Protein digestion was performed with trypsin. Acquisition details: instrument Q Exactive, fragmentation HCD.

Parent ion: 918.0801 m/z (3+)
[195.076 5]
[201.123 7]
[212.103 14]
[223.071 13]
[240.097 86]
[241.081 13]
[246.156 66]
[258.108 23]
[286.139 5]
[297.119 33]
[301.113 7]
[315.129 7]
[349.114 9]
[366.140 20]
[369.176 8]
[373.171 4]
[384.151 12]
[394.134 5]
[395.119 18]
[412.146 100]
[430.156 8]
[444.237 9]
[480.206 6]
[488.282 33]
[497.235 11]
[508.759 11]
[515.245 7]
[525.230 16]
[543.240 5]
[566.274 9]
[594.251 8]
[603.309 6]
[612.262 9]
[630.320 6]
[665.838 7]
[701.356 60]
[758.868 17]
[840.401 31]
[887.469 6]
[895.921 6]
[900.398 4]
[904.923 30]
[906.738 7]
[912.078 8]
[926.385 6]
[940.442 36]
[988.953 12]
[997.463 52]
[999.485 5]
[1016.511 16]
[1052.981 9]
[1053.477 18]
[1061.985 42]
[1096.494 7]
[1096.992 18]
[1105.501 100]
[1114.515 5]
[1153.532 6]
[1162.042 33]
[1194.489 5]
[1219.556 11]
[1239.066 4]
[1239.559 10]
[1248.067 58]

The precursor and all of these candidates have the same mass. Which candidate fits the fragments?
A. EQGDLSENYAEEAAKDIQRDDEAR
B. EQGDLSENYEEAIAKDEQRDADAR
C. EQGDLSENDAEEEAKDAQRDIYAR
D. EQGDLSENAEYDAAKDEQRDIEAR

Best fit: D
Matched b and y fragment ions: 13 for A, 12 for B, 12 for C and 25 for D.

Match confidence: very high, 99%
Peak annotations: y2 at 246.16; y4 at 488.28; y5 at 603.31; y7 at 887.47; y7(2+) at 444.24; y8 at 1016.51; y8(2+) at 508.76; y9(2+) at 566.27; y10(2+) at 630.32; y11(2+) at 665.84; y12(2+) at 701.36; y13(2+) at 758.87; y14(2+) at 840.40; y15(2+) at 904.92; y16(2+) at 940.44; y17(2+) at 997.46; y18(2+) at 1061.99; y19(2+) at 1105.50; y20(2+) at 1162.04; y21(2+) at 1219.56; y22(2+) at 1248.07; b2 at 258.11; b3 at 315.13; b4 at 430.16; b5 at 543.24; y8-NH3 at 999.49; y9-NH3 at 1114.52; y15-H2O(2+) at 895.92; y17-NH3(2+) at 988.95; y18-H2O(2+) at 1052.98; y18-NH3(2+) at 1053.48; y19-H2O(2+) at 1096.49; y19-NH3(2+) at 1096.99; y20-NH3(2+) at 1153.53; y22-H2O(2+) at 1239.07; y22-NH3(2+) at 1239.56; b2-H2O at 240.10; b2-NH3 at 241.08; b3-H2O at 297.12; b4-H2O at 412.15; b5-H2O at 525.23; b6-H2O at 612.26; b9-H2O at 926.39; a5 at 515.25; p-H2O(3+) at 912.08; internal-LS at 201.12; internal-GDL at 286.14; internal-QGD at 301.11; internal-KDE at 373.17